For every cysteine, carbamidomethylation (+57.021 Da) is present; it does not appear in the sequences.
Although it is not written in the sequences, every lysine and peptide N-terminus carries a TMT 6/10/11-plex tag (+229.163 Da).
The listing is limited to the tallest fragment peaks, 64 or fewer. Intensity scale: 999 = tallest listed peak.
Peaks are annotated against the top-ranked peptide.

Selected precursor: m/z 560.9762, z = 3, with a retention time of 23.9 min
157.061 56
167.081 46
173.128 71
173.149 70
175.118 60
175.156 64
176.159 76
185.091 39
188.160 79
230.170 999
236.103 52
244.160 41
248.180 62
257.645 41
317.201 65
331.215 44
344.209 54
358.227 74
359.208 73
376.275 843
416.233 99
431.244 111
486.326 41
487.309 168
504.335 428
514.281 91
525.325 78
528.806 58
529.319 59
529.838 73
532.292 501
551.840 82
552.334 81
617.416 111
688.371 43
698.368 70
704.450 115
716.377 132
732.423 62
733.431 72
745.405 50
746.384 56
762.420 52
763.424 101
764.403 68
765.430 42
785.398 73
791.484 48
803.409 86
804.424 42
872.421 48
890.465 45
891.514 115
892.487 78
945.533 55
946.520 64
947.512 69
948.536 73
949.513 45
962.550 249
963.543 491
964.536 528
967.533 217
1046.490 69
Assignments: 376.275 (y1); 504.335 (y2); 617.416 (y3); 704.450 (y4); 791.484 (y5); 344.209 (b1); 431.244 (b2); 532.292 (b3); 716.377 (b5); 803.409 (b6); 486.326 (y2-H2O); 487.309 (y2-NH3); 244.160 (y2-NH3++); 514.281 (b3-H2O); 698.368 (b5-H2O); 785.398 (b6-H2O); 872.421 (b7-H2O); 1046.490 (b9-H2O); 230.170 (tag ion)
Best hit: NSTPSSSSSLQK
Estimated probability: 99%
Next best: none
Elemental formula: C64[13C]8H123N17[15N]2O26
Theoretical neutral mass: 1679.9096 Da
Mass error: -1.7 ppm
Backbone bonds with an ion: 10 of 11
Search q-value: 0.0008
Protein match: Sentrin-specific protease 1 (SENP1, Q9P0U3)
Measured neutral mass: 1679.907 Da
Order not shown by the fragments: P4-S5

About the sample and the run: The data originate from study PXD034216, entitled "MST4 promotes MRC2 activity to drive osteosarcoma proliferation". The sample was obtained from Homo sapiens. Sample details: strain: SaOS-2; material: osteosarcoma cells; tmt mix: MST4 overexpression and empty vector control, three replicates each. Digestion: trypsin. Fragmentation: HCD; instrument: Orbitrap Fusion.